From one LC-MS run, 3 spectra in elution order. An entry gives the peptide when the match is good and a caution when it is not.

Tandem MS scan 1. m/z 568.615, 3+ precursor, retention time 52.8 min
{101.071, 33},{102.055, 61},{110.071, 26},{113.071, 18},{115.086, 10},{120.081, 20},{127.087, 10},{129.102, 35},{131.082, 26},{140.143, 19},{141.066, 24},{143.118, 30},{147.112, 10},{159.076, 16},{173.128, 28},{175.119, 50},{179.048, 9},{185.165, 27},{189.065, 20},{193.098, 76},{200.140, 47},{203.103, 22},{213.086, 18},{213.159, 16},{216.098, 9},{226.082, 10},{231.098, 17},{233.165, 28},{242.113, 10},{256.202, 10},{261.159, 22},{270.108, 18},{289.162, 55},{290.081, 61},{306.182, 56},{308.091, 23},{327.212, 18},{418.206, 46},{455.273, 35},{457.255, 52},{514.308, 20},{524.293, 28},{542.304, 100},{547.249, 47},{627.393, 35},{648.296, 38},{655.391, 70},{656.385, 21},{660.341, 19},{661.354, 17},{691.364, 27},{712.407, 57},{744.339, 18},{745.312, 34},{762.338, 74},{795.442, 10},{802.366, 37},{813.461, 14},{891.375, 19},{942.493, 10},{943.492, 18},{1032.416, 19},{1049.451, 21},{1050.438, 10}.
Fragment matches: 175.119 = y1 +R; 289.162 = y2 +N; 418.206 = y3 +E; 547.249 = y4 +E; 648.296 = y5 +T; 762.338 = y6 +N; 891.375 = y7 +E; 1049.451 = y9 +GT; 327.212 = b2 +[Carbamidomethyl]-RL; 455.273 = b3 +Q; 542.304 = b4 +S; 655.391 = b5 +I; 712.407 = b6 +G; 813.461 = b7 +T; 942.493 = b8 +E; 745.312 = y6-NH3; 1032.416 = y9-NH3; 524.293 = b4-H2O; 795.442 = b7-H2O; 514.308 = a4; 627.393 = a5; 131.082 = int GT-CO; 141.066 = int GT-H2O; 159.076 = int GT; 203.103 = int TE-CO; 213.086 = int TE-H2O; 216.098 = int QS; 231.098 = int TE; 101.071 = Q immonium; 102.055 = E immonium
Candidate peptides: {"[Carbamidomethyl]-RLQSIGTENTEENR": "70%"}

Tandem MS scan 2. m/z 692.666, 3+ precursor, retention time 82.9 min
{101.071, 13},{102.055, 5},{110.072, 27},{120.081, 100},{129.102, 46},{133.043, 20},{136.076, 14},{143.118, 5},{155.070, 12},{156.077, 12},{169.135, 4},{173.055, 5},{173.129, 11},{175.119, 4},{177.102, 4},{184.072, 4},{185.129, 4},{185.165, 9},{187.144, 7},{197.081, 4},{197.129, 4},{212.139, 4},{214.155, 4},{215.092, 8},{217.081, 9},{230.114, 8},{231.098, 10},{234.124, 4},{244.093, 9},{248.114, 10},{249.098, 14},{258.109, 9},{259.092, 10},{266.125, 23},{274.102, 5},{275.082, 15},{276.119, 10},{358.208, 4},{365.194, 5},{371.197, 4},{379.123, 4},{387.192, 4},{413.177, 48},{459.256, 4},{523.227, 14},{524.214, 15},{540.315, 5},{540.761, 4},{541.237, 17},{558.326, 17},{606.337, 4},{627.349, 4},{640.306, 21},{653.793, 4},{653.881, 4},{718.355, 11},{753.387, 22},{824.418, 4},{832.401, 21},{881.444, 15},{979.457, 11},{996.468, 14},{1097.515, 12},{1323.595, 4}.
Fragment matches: 276.119 = y2 +QE; 413.177 = y3 +H; 541.237 = y4 +Q; 640.306 = y5 +V; 753.387 = y6 +L; 824.418 = y7 +A; 881.444 = y8 +G; 996.468 = y9 +D; 1097.515 = y10 +T; 358.208 = b3 +KTQ; 459.256 = b4 +T; 558.326 = b5 +V; 718.355 = b6 +C[Carbamidomethyl]; 832.401 = b7 +N; 979.457 = b8 +F; 540.761 = b9++ +T; 1323.595 = b12 +DGA; 258.109 = y2-H2O; 259.092 = y2-NH3; 523.227 = y4-H2O; 524.214 = y4-NH3; 212.139 = b2-H2O; 540.315 = b5-H2O; 653.793 = b12-NH3++; 173.055 = int DG; 185.129 = int AL; 217.081 = int TD; 230.114 = int TQ; 244.093 = int DGA; 266.125 = int QH; 274.102 = int TDG; 275.082 = int C[Carbamidomethyl]N; 365.194 = int VQH; 101.071 = Q immonium; 102.055 = E immonium; 110.072 = H immonium; 120.081 = F immonium; 133.043 = C(cam) immonium
Candidate peptides: {"KTQTVC[Carbamidomethyl]NFTDGALVQHQE": "99%"}
From protein: Fatty acid-binding protein 5 (FABP5, Q01469); Protein positions: 82-99

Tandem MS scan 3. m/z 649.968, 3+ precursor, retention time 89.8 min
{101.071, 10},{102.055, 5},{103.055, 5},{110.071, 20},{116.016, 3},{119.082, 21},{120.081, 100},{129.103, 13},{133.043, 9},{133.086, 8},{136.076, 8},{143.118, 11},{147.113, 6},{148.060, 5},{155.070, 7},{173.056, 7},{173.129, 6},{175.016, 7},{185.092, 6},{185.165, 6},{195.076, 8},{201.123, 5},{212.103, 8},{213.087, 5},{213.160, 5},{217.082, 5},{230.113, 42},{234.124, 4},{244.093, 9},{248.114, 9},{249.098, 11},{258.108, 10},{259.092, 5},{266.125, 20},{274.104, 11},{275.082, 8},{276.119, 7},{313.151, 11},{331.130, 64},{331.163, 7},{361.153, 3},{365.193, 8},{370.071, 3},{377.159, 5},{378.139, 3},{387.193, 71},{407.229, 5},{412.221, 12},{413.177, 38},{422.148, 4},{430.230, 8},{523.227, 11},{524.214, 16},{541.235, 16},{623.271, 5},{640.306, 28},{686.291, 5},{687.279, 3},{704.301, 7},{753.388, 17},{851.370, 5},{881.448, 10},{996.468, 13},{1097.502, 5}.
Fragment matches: 148.060 = y1 +E; 276.119 = y2 +Q; 413.177 = y3 +H; 541.235 = y4 +Q; 640.306 = y5 +V; 753.388 = y6 +L; 881.448 = y8 +GA; 996.468 = y9 +D; 230.113 = b2 +TQ; 331.163 = b3 +T; 430.230 = b4 +V; 704.301 = b6 +C[Carbamidomethyl]N; 851.370 = b7 +F; 258.108 = y2-H2O; 259.092 = y2-NH3; 523.227 = y4-H2O; 524.214 = y4-NH3; 623.271 = y5-NH3; 212.103 = b2-H2O; 213.087 = b2-NH3; 313.151 = b3-H2O; 412.221 = b4-H2O; 686.291 = b6-H2O; 687.279 = b6-NH3; 173.056 = int DG; 173.129 = int TV-CO; 185.165 = int LV-CO; 201.123 = int TV; 213.160 = int LV; 217.082 = int TD; 244.093 = int DGA; 266.125 = int QH; 274.104 = int TDG; 275.082 = int C[Carbamidomethyl]N; 361.153 = int TVC[Carbamidomethyl]; 365.193 = int VQH; 422.148 = int C[Carbamidomethyl]NF; 101.071 = Q immonium; 102.055 = E immonium; 110.071 = H immonium; 120.081 = F immonium; 133.043 = C(cam) immonium
Candidate peptides: {"TQTVC[Carbamidomethyl]NFTDGALVQHQE": "99%"}

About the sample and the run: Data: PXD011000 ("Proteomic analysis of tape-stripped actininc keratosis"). The sample material stems from Homo sapiens. The study evaluates tape stripping of the stratum corneum as a non-invasive way to profile the skin proteome in actinic keratosis. Tape strips from lesional and normal skin of five patients were analysed by label-free LC-MS/MS, each in two technical replicate injections. Tape-stripped stratum corneum; RapiGest extraction with sonication and heating, TCEP reduction, iodoacetamide alkylation, trypsin digestion, Oasis HLB desalting; label-free LC-MS/MS on Q Exactive. The sample: material: skin stratum corneum (tape strip); clinical group: actinic keratosis lesion. Digest: trypsin. Run on Q Exactive, fragmented with HCD.